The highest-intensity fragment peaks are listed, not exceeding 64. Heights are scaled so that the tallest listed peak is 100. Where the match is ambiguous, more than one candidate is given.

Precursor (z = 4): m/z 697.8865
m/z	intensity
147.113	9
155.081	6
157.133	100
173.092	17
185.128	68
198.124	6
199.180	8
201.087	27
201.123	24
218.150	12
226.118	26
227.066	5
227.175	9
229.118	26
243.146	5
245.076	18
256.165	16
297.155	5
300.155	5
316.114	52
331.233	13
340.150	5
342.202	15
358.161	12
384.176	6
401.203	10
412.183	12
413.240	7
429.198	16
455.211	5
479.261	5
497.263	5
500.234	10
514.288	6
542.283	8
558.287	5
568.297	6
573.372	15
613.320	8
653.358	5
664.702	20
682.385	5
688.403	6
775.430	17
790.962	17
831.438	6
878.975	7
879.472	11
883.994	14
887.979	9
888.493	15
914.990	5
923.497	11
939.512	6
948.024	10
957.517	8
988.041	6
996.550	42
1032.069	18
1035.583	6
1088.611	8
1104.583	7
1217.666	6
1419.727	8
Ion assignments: 147.113 y1 +K, 218.150 y2 +A, 331.233 y3 +L, 573.372 y5 +NK, 688.403 y6 +D, 775.430 y7 +S, 1035.583 y9 +FL, 790.962 y13++, 883.994 y15++ +AD, 948.024 y16++ +Q, 996.550 y17++ +P, 664.702 y17+++, 1032.069 y18++ +A, 1088.611 y19++ +L, 185.128 b2 +AL, 256.165 b3 +A, 500.234 b5 +ED, 613.320 b6 +L, 201.123 y2-NH3, 939.512 y16-NH3++, 988.041 y17-NH3++, 157.133 a2, 173.092 internal AE-CO, 198.124 internal PQ-CO, 199.180 internal LL-CO, 201.087 internal AE, 226.118 internal PQ, 227.066 internal ED-H2O, 227.175 internal LL, 229.118 internal DL, 243.146 internal NK, 245.076 internal ED, 297.155 internal APQ, 300.155 internal ADL, 316.114 internal AED, 340.150 internal EDL-H2O, 342.202 internal DLL, 358.161 internal EDL, 412.183 internal PQAD, 413.240 internal DLLA, 429.198 internal LAED
Putative peptide: ALAEDLLAPQADLRYLFLSDNKLAK
Posterior probability: 0.99
Close rivals: none
Modified residues: none
Monoisotopic mass: 2787.5171 Da
Precursor error: -0.1 ppm
Bonds covered: 16 of 24
From protein: Leucine rich alpha-2-glycoprotein 1 (LRG1, A0A9L0T558)
Position in protein: 321-345
Observed mass: 2787.517 Da
Residues whose order the peaks leave open: A1-L2, E4-D5, A11-D12, L13-L16, F17-L18, N21-K22

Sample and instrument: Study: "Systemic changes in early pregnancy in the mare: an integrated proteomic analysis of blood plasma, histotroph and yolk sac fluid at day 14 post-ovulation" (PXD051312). Taxon: Equus caballus. enzyme=trypsin. Fragmentation method: HCD.